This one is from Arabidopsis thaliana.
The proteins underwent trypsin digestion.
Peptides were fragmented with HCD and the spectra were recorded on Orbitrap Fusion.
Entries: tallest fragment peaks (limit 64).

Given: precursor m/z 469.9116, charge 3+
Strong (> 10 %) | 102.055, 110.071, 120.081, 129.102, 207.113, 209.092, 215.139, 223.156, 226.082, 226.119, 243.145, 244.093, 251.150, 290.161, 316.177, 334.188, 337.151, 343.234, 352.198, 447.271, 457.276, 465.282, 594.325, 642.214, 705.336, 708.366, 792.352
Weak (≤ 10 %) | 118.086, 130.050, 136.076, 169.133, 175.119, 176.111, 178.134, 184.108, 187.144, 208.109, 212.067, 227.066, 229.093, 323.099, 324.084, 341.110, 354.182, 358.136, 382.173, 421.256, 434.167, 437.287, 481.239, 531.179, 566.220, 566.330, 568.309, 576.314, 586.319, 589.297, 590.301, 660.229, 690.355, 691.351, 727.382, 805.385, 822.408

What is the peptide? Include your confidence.
HITLENNENKPV
Probability correct: 0.99

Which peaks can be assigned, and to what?
* 102.06 = Imm-E
* 110.07 = Imm-H
* 118.09 = y1
* 215.14 = y2
* 223.16 = a2
* 226.08 = internal-EN-18
* 229.09 = internal-NN
* 243.15 = internal-NK
* 244.09 = internal-EN
* 251.15 = b2
* 334.19 = b3-18
* 343.23 = y3
* 352.20 = b3
* 358.14 = internal-ENN
* 437.29 = a4
* 447.27 = b4-18
* 457.28 = y4
* 465.28 = b4
* 566.33 = a5
* 568.31 = y5-18
* 576.31 = b5-18
* 586.32 = y5
* 594.33 = b5
* 690.36 = b6-18
* 708.37 = b6
* 805.39 = b7-17
* 822.41 = b7